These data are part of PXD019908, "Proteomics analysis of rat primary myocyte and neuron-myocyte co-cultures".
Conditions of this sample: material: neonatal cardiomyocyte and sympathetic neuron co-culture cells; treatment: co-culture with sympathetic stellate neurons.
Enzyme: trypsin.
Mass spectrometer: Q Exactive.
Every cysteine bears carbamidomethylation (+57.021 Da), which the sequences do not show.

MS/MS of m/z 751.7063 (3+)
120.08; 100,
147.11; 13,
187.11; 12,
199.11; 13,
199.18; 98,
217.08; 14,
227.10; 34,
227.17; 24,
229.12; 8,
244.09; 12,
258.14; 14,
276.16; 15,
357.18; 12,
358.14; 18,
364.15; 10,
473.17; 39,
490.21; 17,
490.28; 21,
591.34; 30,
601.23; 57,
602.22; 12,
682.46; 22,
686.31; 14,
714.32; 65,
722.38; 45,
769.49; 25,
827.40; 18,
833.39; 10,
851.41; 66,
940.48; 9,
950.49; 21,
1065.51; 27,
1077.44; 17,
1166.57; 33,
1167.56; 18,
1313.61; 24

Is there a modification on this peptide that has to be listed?
No, none.

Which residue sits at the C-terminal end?
Lysine, written K.

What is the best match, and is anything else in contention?
LIPEMDQIFTDVEMTTLEK (prob. 99%)

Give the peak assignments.
- 120.08: immonium F
- 147.11: y1
- 199.11: internal-PE-CO
- 199.18: a2
- 217.08: internal-TD
- 227.10: internal-PE
- 227.17: b2
- 229.12: internal-VE
- 244.09: internal-DQ
- 258.14: y2-H2O
- 276.16: y2
- 358.14: internal-PEM
- 473.17: internal-PEMD
- 490.28: y4
- 591.34: y5
- 601.23: internal-PEMDQ
- 722.38: y6
- 827.40: b7
- 833.39: y7-H2O
- 851.41: y7
- 940.48: b8
- 950.49: y8
- 1065.51: y9
- 1166.57: y10
- 1313.61: y11

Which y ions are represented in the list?
y1, y2, y4, y5, y6, y7, y8, y9, y10 and y11.